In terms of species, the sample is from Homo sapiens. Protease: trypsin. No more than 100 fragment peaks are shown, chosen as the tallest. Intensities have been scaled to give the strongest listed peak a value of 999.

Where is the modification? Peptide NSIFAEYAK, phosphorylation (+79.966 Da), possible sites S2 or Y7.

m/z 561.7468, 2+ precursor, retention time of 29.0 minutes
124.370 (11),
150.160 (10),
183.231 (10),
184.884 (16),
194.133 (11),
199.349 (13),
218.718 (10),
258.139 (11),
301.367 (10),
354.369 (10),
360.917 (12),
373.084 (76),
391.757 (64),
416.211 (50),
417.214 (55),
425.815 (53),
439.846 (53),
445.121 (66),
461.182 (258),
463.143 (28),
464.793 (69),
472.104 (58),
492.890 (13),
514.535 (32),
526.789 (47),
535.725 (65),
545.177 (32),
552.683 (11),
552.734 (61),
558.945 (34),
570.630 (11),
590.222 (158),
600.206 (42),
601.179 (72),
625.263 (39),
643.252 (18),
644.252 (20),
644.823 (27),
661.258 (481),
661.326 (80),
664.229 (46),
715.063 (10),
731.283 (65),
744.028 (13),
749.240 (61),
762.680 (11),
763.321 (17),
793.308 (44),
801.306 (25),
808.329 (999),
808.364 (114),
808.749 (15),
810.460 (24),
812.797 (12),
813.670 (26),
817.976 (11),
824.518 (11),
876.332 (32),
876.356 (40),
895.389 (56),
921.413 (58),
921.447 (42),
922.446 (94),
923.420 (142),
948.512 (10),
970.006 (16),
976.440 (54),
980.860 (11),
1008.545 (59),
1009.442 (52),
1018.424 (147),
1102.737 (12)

Site: Y7. Peptide: NSIFAEY[+79.9663]AK. Compatible with y3 at 461.182, y5 at 661.258 and y6 at 808.329: Y7. Not compatible: S2.

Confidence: secure
What each peak is:
461.182 → y3
590.222 → y4
643.252 → y5-H2O
661.258 → y5
808.329 → y6
921.413 → y7